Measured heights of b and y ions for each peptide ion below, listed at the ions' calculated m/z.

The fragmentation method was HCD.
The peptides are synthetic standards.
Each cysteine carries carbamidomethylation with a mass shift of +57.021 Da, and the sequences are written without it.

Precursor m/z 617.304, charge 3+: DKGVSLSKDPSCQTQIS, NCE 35
(106.050,999) (y1)
(219.134,793) (y2)
(244.129,513) (b2)
(301.151,219) (b3)
(344.187,32) (b7 2+)
(347.193,28) (y3)
(400.219,487) (b4)
(408.235,43) (b8 2+)
(448.240,28) (y4)
(465.748,262) (b9 2+)
(487.251,224) (b5)
(514.275,70) (b10 2+)
(557.791,275) (b11 2+)
(600.335,298) (b6)
(637.806,313) (b12 2+)
(687.367,229) (b7)
(701.835,337) (b13 2+)
(752.359,322) (b14 2+)
(815.462,75) (b8)
(816.388,343) (b15 2+)
(872.930,25) (b16 2+)
(930.489,164) (b9)
(1114.574,32) (b11)

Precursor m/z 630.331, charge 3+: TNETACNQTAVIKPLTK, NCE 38
(147.113,88) (y1)
(216.098,444) (b2)
(248.160,250) (y2)
(345.140,117) (b3)
(350.242,6) (y6 2+)
(361.245,54) (y3)
(399.776,8) (y7 2+)
(435.295,19) (y8 2+)
(446.188,33) (b4)
(458.297,999) (y4)
(517.225,30) (b5)
(586.392,274) (y5)
(606.869,6) (y11 2+)
(677.256,7) (b6)
(686.884,29) (y12 2+)
(699.476,193) (y6)
(722.403,28) (y13 2+)
(798.545,160) (y7)
(869.582,196) (y8)
(970.630,164) (y9)
(1098.688,33) (y10)
(1212.731,39) (y11)
(1372.762,5) (y12)

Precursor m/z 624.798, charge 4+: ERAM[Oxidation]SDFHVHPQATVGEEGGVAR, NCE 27
(175.119,64) (y1)
(230.137,31) (y5 2+)
(246.156,220) (y2)
(286.151,16) (b2)
(294.659,44) (y6 2+)
(345.224,65) (y3)
(359.180,23) (y7 2+)
(387.691,50) (y8 2+)
(402.246,183) (y4)
(437.225,99) (y9 2+)
(459.267,999) (y5)
(484.554,170) (b12 3+)
(487.749,21) (y10 2+)
(495.709,85) (b8 2+)
(508.233,245) (b13 3+)
(541.916,451) (b14 3+)
(545.243,54) (b9 2+)
(574.939,56) (b15 3+)
(588.310,593) (y6)
(593.946,224) (b16 3+)
(613.772,288) (b10 2+)
(635.823,167) (y13 2+)
(636.960,128) (b17 3+)
(679.974,98) (b18 3+)
(698.981,45) (b19 3+)
(706.282,128) (b6)
(717.353,187) (y7)
(726.328,81) (b12 2+)
(761.846,200) (b13 2+)
(774.374,822) (y8)
(812.370,405) (b14 2+)
(861.904,342) (b15 2+)
(873.442,181) (y9)
(890.415,323) (b16 2+)
(954.937,333) (b17 2+)
(974.490,52) (y10)
(1019.458,41) (b18 2+)
(1045.527,43) (y11)
(1089.478,49) (b9)
(1226.537,43) (b10)

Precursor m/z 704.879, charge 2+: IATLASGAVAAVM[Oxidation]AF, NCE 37
(166.086,999) (y1)
(185.128,418) (b2)
(237.123,334) (y2)
(286.176,432) (b3)
(384.159,313) (y3)
(399.260,58) (b4)
(685.388,170) (b8)
(784.456,106) (b9)
(855.493,110) (b10)
(926.531,138) (b11)

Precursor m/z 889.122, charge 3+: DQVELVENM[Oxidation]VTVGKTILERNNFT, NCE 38
(120.066,34) (y1)
(244.093,999) (b2)
(343.161,231) (b3)
(381.177,27) (y3)
(472.204,75) (b4)
(585.288,40) (b5)
(651.321,91) (y5)
(696.386,26) (y12 2+)
(780.363,77) (y6)
(893.448,90) (y7)
(1006.532,81) (y8)
(1107.579,133) (y9)
(1235.674,25) (y10)
(1292.696,193) (y11)
(1391.764,56) (y12)
(1492.812,37) (y13)

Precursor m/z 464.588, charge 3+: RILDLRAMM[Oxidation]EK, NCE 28
(147.113,78) (y1)
(270.192,11) (b2)
(276.155,12) (y2)
(383.277,11) (b3)
(384.248,12) (b6 2+)
(419.767,17) (b7 2+)
(447.730,999) (y7 2+)
(485.287,38) (b8 2+)
(498.303,838) (b4)
(554.231,9) (y4)
(558.804,36) (b9 2+)
(611.388,6) (b5)
(618.328,12) (y10 2+)
(623.326,61) (b10 2+)
(625.268,19) (y5)

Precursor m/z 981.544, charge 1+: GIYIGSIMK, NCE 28
(147.113,207) (y1)
(278.153,255) (y2)
(334.176,845) (b3)
(391.237,345) (y3)
(478.269,254) (y4)
(535.291,999) (y5)
(591.314,651) (b6)
(648.375,872) (y6)
(704.398,267) (b7)
(811.438,874) (y7)

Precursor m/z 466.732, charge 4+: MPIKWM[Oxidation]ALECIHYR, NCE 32
(175.119,410) (y1)
(238.124,286) (y3 2+)
(338.182,606) (y2)
(374.682,149) (y5 2+)
(439.203,145) (y6 2+)
(475.241,999) (y3)
(495.745,271) (y7 2+)
(508.248,311) (y11 3+)
(531.263,183) (y8 2+)
(545.943,342) (y12 3+)
(578.294,469) (y13 3+)
(588.325,403) (y4)
(604.781,139) (y9 2+)
(697.821,301) (y10 2+)
(748.356,703) (y5)
(761.868,520) (y11 2+)
(818.410,284) (y12 2+)
(877.398,776) (y6)
(990.483,237) (y7)
(1061.520,380) (y8)

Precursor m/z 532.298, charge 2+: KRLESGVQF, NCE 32
(166.086,260) (y1)
(285.203,21) (b2)
(294.145,165) (y2)
(336.195,46) (b6 2+)
(385.730,247) (b7 2+)
(393.213,6) (y3)
(398.287,14) (b3)
(449.759,337) (b8 2+)
(527.330,127) (b4)
(614.362,52) (b5)
(671.383,307) (b6)
(770.452,999) (b7)
(898.510,264) (b8)
(935.495,16) (y8)